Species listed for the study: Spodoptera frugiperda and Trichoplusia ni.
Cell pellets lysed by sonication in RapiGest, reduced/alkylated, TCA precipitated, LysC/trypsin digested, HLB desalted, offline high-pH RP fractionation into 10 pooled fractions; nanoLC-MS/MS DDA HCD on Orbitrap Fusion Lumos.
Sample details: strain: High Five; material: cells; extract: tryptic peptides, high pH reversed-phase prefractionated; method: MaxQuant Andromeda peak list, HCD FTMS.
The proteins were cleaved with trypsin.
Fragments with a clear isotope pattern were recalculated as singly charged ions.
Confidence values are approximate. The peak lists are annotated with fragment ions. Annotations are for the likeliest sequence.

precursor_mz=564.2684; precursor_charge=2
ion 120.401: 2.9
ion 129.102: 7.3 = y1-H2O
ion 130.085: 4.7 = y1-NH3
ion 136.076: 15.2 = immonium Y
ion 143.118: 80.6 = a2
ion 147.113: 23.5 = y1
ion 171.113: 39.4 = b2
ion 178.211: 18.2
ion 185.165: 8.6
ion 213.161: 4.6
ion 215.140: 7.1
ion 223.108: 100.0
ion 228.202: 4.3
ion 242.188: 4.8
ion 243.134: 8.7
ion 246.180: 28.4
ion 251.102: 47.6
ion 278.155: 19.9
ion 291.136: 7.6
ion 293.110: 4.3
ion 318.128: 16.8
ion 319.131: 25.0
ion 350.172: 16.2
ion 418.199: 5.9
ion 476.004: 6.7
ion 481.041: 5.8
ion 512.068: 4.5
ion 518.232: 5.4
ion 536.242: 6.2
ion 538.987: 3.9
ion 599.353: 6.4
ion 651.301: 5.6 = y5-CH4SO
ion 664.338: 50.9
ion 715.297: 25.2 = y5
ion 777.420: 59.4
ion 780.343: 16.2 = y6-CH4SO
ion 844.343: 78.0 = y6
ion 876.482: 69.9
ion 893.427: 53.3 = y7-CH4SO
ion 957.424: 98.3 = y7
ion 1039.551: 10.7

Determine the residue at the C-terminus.
Lysine, symbol K.

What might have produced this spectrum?
AVLEEM(ox)YEK (prob. 0.98)